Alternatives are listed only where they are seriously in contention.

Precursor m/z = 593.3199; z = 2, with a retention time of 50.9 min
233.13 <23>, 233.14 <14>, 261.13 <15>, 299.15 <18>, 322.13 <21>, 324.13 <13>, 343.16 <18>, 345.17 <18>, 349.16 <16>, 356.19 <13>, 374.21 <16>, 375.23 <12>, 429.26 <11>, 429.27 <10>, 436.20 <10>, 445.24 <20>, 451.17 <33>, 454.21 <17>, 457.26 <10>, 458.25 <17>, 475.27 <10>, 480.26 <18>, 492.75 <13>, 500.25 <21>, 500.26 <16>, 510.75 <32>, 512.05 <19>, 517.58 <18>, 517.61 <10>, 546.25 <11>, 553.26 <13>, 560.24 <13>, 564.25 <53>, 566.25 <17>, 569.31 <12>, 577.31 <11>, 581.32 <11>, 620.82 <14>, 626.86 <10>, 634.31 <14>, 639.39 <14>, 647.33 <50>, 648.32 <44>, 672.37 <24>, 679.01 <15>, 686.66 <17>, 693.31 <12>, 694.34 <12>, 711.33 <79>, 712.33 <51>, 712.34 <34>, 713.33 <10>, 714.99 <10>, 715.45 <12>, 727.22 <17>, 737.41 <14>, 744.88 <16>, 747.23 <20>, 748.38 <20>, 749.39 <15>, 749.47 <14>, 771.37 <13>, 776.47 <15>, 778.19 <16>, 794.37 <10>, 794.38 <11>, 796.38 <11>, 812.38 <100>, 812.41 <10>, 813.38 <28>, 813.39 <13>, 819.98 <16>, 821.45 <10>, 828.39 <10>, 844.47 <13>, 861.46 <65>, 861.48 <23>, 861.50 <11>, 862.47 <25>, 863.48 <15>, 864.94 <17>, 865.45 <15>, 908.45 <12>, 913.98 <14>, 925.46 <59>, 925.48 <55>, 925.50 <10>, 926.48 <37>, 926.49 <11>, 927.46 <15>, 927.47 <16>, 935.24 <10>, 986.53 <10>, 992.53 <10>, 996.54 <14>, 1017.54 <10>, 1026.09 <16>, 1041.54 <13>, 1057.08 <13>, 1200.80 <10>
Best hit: FLLTFLEM[Oxidation]R, 99%
Chemical formula: C56H88N12O14S; Calculated monoisotopic mass: 1184.6264 Da; Share of listed intensity explained: 25%; Bonds covered: 6 of 8; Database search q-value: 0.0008; Residues whose order the peaks leave open: F1-L2, M8-R9
What each peak is:
322.13,y2
451.17,y3
564.25,y4
711.33,y5
812.38,y6
925.46,y7
261.13,b2
374.21,b3
475.27,b4
546.25,y4-H2O
693.31,y5-H2O
694.34,y5-NH3
794.38,y6-H2O
908.45,y7-NH3
457.26,b4-H2O
233.13,a2
356.19,b3-H2O or y5²⁺

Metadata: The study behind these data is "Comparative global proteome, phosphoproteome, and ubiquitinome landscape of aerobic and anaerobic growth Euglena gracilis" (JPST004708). The origin of the sample is Euglena gracilis. Sample conditions: strain: NIES-48; material: cells; treatment: aerobic; medium: nitrogen-free modified Cramer-Myers medium pH 3.5; extract: K-epsilon-GG ubiquitin remnant peptide enrichment; method: timsTOF HT, 60 min gradient, DDA. The digesting enzyme was trypsin. Expect fragment mass errors of up to 0.5 m/z.